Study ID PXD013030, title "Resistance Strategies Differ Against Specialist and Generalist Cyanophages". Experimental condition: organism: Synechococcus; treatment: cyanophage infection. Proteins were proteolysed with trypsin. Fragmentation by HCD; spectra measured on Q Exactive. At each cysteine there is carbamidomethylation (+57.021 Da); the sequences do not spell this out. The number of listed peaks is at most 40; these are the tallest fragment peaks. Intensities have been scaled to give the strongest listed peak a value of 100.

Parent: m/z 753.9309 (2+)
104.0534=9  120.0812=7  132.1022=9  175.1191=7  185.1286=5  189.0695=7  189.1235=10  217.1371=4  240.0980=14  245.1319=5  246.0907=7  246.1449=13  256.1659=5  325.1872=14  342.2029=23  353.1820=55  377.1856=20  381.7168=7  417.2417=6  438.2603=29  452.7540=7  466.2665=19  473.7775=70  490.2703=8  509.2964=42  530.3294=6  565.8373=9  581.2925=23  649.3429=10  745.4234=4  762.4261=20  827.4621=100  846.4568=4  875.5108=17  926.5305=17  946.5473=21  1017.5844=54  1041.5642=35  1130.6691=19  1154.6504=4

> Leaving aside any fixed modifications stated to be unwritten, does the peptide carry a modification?
No, none.

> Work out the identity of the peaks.
132.1022 y1 +L
189.1235 y2 +G
246.1449 y3 +G
377.1856 y4 +M
490.2703 y5 +L
745.4234 y8 +LAA
649.3429 b6
762.4261 b7 +L
381.7168 b7^2+
875.5108 b8 +L
438.2603 b8^2+
946.5473 b9 +A
473.7775 b9^2+
1017.5844 b10 +A
509.2964 b10^2+
1130.6691 b11 +L
565.8373 b11^2+
185.1286 AL internal
189.0695 MG internal
217.1371 LM-28 internal
245.1319 LM internal
246.0907 MGG internal
256.1659 LAA internal
104.0534 M immonium

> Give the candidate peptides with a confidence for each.
LHAQQALLAALMGGL
Posterior probability: 99%

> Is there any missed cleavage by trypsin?
No missed sites.